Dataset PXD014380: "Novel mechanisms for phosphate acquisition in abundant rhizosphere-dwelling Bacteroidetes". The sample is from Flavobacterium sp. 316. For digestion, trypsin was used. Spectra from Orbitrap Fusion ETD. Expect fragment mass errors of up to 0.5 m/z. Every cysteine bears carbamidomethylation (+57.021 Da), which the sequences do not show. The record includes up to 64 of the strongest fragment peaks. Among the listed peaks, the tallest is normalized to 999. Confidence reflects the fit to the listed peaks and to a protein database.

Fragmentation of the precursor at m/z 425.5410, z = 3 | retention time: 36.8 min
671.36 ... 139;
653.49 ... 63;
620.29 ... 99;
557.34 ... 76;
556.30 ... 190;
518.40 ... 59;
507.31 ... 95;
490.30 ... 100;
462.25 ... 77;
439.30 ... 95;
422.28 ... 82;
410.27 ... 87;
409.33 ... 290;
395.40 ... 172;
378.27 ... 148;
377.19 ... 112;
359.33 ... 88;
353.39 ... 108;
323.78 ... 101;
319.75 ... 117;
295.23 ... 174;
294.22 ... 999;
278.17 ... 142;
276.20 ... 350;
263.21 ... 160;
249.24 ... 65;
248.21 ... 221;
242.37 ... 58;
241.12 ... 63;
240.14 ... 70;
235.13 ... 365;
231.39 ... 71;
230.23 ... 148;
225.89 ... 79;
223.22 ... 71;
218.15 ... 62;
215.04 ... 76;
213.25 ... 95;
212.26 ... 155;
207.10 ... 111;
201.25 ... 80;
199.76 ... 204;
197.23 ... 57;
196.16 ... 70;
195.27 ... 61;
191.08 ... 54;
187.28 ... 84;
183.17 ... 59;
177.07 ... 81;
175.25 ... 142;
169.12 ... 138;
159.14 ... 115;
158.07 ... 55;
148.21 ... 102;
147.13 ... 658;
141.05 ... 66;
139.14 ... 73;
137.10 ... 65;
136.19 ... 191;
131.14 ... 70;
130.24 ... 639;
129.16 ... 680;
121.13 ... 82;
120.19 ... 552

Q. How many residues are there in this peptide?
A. Its length is 10 residues.

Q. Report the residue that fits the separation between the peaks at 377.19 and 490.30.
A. The step is 113.11; leucine or isoleucine (L/I) has residue mass 113.08 and matches it.

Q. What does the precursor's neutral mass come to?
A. 1273.601 Da, which is the difference m/z − 1.00728 multiplied by 3.

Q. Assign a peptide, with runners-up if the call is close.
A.
#1 M(ox)KTLNDFDFK 99%

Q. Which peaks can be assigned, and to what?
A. 120.19 = Imm-F | 129.16 = y1-H2O+ | 147.13 = y1+ | 248.21 = a2+ | 276.20 = b2+ | 294.22 = y2+ | 377.19 = b3+ | 409.33 = y3+ | 410.27 = y3+ M+1 | 490.30 = b4+ | 556.30 = y4+ | 557.34 = y4+ M+1 | 671.36 = y5+

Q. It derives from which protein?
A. Phosphoglycerate kinase (pgk, A0AAC9CYZ8, Flavobacterium anhuiense), residues 1 to 10.

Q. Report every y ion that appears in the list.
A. y1, y2, y3, y4 and y5.

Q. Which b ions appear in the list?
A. b2, b3 and b4.

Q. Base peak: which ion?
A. m/z 294.22 is assigned as y2+, that is, the last 2 residues (FK), charge 1+.